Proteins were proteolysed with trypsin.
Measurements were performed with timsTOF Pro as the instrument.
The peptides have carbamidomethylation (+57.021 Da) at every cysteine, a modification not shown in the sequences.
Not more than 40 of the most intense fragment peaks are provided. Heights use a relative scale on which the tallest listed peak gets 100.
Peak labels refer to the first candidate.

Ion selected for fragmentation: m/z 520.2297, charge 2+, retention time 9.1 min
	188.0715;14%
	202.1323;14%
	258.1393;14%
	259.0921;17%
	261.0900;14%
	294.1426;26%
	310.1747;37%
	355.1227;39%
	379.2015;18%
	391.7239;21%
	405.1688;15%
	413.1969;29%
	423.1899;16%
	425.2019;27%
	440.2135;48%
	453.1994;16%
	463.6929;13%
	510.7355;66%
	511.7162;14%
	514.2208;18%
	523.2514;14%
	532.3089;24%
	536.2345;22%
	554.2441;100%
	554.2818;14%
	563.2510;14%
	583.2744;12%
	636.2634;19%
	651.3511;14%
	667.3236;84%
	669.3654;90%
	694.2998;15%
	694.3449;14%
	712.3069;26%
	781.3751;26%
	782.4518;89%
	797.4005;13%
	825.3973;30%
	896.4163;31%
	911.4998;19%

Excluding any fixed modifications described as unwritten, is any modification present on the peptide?
No modification to report.

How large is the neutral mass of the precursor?
1038.445 Da, calculated as (m/z − 1.00728) × 2.

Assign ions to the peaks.
- 310.1747: y2 +YK
- 425.2019: y3 +D
- 554.2441: y4 +E
- 667.3236: y5 +I
- 781.3751: y6 +N
- 259.0921: b2 +EE
- 536.2345: y4-H2O
- 355.1227: b3-H2O
- 511.7162: prec-NH3²⁺

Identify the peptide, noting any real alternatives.
EENIEDYK
Posterior probability: 99%

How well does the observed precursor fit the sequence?
The calculated value is m/z 520.2326, and the resulting error is -5.5 ppm.